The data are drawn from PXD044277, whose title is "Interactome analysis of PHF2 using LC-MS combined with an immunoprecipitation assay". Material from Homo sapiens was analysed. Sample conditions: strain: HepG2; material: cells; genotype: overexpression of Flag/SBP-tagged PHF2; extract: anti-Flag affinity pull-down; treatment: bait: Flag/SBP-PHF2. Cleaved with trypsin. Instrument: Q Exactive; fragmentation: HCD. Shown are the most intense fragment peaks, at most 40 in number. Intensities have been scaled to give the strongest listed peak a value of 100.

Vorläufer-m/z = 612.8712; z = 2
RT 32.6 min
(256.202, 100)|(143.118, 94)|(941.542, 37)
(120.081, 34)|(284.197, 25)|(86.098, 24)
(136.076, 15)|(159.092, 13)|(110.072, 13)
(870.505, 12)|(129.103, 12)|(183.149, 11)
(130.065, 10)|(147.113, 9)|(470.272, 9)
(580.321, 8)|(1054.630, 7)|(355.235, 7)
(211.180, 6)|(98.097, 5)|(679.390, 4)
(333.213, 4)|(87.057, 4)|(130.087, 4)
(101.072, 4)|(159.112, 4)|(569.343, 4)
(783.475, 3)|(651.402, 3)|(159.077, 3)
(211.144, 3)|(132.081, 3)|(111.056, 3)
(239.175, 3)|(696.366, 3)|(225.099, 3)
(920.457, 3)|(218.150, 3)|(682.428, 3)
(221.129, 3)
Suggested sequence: [+57.0215]-LLASTLVHSVK (confidence 0.85)
Modified residues: carbamidomethylation on the N-terminus
Elemental formula: C55H97N15O16
Monoisotopic mass: 1223.7238 Da
Backbone bonds with an ion: 9 of 10
From protein: Bcl-2-associated transcription factor 1 (BCLAF1, Q9NYF8)
Protein positions: 570-580
Protein's organism: Homo sapiens
Measured neutral mass: 1223.728 Da
Fragment ions:
(256.202, 100) (a2)|(143.118, 94) (a1)|(941.542, 37) (y9)
(120.081, 34) (n/a)|(284.197, 25) (b2)|(86.098, 24) (immonium L/I)
(136.076, 15) (n/a)|(159.092, 13) (n/a)|(110.072, 13) (immonium H)
(870.505, 12) (y8)|(129.103, 12) (y1-H2O)|(183.149, 11) (n/a)
(130.065, 10) (n/a)|(147.113, 9) (y1)|(470.272, 9) (y4)
(580.321, 8) (n/a)|(1054.630, 7) (y10)|(355.235, 7) (b3)
(211.180, 6) (n/a)|(98.097, 5) (n/a)|(679.390, 4) (n/a)
(333.213, 4) (y3)|(87.057, 4) (n/a)|(130.087, 4) (y1-NH3)
(101.072, 4) (n/a)|(159.112, 4) (n/a)|(569.343, 4) (y5)
(783.475, 3) (y7)|(651.402, 3) (n/a)|(159.077, 3) (AS internal)
(211.144, 3) (n/a)|(132.081, 3) (n/a)|(111.056, 3) (n/a)
(239.175, 3) (n/a)|(696.366, 3) (n/a)|(225.099, 3) (HS internal)
(920.457, 3) (n/a)|(218.150, 3) (n/a)|(682.428, 3) (y6)
(221.129, 3) (n/a)